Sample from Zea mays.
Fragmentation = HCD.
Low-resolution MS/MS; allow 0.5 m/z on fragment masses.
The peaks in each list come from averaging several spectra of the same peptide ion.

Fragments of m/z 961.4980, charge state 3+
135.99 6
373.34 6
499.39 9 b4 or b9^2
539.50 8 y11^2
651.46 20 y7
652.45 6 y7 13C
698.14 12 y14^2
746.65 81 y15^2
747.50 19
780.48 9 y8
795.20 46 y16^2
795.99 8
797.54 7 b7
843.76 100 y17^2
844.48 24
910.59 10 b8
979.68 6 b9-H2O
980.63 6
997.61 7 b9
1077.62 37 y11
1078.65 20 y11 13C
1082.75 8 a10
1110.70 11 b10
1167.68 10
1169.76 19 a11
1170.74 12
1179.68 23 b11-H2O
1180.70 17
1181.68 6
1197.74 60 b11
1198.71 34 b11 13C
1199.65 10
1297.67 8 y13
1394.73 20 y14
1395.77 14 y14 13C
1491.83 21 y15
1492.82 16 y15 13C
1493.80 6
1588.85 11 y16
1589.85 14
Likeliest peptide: LRNDQGLLSLSPPPPGYPAEEPGGPAPR
Confidence in the match: firm, 99%
Theoretical neutral mass: 2881.4723 Da
Cleavages seen: 12 of 27
Residues the ladder does not order: L1-L7, G16-Y17, P18-E20, P22-R28